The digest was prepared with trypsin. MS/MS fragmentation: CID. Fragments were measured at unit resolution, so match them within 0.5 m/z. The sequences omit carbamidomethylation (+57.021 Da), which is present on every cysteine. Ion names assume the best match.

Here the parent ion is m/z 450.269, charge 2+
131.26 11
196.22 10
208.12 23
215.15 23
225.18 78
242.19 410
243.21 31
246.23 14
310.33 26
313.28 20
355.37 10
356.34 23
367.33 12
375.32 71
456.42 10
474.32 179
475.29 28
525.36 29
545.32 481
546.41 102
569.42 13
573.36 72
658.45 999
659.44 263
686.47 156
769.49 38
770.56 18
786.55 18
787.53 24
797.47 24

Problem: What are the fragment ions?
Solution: 225.18 [b2-NH3] | 242.19 [b2] | 246.23 [y2] | 375.32 [y3] | 474.32 [y4] | 475.29 [y4 isotope] | 525.36 [b5] | 545.32 [y5] | 546.41 [y5 isotope] | 658.45 [y6] | 659.44 [y6 isotope] | 769.49 [y7-NH3] | 770.56 [y7-NH3 isotope]

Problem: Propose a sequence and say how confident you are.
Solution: IQIAVERA (99%)

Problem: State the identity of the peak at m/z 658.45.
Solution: At m/z 658.45: y6, corresponding to the last 6 residues (IAVERA), charge 1+.

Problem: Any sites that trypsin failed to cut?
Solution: The sequence shows 1: after R7.

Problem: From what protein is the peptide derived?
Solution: Large ribosomal subunit protein bL9 (rplI, Q6MRP1, Bdellovibrio bacteriovorus), residues 140 to 147.